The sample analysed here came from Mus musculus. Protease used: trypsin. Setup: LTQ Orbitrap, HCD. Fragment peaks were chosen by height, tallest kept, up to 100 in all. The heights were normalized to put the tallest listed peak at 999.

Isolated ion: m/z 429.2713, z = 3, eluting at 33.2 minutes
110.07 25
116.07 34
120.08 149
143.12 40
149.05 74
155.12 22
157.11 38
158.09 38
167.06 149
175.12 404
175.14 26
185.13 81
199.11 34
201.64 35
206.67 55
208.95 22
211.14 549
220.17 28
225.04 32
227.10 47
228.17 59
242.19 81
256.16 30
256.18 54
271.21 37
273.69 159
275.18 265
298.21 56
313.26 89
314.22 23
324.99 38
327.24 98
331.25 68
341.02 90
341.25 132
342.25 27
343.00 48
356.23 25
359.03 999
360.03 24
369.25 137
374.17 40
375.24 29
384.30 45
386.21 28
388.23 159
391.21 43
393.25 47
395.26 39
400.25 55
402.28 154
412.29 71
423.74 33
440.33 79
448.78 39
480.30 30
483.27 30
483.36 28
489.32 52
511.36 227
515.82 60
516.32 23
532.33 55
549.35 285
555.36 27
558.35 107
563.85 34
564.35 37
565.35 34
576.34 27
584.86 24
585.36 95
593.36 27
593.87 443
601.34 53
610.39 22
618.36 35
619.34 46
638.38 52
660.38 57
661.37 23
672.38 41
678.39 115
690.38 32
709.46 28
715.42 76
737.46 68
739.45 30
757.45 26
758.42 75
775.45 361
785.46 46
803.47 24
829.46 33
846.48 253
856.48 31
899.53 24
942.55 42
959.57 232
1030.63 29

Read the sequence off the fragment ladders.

Charge 3+ and m/z 429.2713 put the neutral mass of the precursor at 1284.792 Da.

y ions in order from the C-terminus, measured from water plus a proton (19.018):
y1 175.12: +156.10 = R
y2 331.25: +156.13 = K(+28.03)
y3 402.28: +71.03 = A
y4 549.35: +147.07 = F
y5 678.39: +129.04 = E
y6 775.45: +97.06 = P
y7 846.48: +71.03 = A
y8 959.57: +113.09 = L/I
From the last y ion to the intact peptide (MH+): 326.23 = an unassigned stretch

b ladder (N-terminus first), start = proton (1.007):
b(n) 327.24: +326.23 = an unassigned stretch
b(n) 511.36: +184.12 = a gap, perhaps A + L/I
b(n) 737.46: +226.10 = a gap, perhaps E + P

These singly charged ions give only part of the sequence: [gap 326.23]LAPEFAK[+28.0313]R. Mass does not tell L from I, so L stands for either.

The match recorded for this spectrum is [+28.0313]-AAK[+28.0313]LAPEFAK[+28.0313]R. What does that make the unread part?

326.23 Da is [+28.0313]-AAK[+28.0313], whose residues add up to 326.232.
Its calculated mass is 1284.792 Da, and the precursor gives 1284.792.

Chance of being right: 0.90
Fragment annotation:
| m/z | ion |
|---|---|
| 593.87 | y10(2+) |
| 175.12 | y1 |
| 775.45 | y6 |
| 549.35 | y4 |
| 275.18 | y4(2+) |
| 846.48 | y7 |
| 959.57 | y8 |
| 511.36 | b5 |
| 388.23 | y6(2+) |
| 402.28 | y3 |
| 120.08 | imm(F) |
| 341.25 | int. AK[+28.0313]L |
| 678.39 | y5 |
| 558.35 | y9(2+) |
| 327.24 | b3 |
| 585.36 | y10-NH3(2+) |
| 185.13 | int. LA |
| 758.42 | y6-NH3 |
| 412.29 | int. AK[+28.0313]LA |
| 737.46 | b7 |
| 331.25 | y2 |
| 228.17 | int. AK[+28.0313] |
| 660.38 | y5-H2O |
| 532.33 | y4-NH3 |
| 256.18 | b5(2+) |
| 227.10 | int. PE |
| 374.17 | int. PEF |
| 143.12 | a2 |
| 158.09 | y1-NH3 |
| 157.11 | y1-H2O |
| 201.64 | y3(2+) |
| 199.11 | int. PE-CO |
| 829.46 | y7-NH3 |
| 423.74 | y7(2+) |
| 375.24 | int. FAK[+28.0313] |
| 709.46 | a7 |
| 483.36 | a5 |
| 584.86 | y10-H2O(2+) |
| 314.22 | y2-NH3 |
| 661.37 | y5-NH3 |
| 155.12 | b3-H2O(2+) |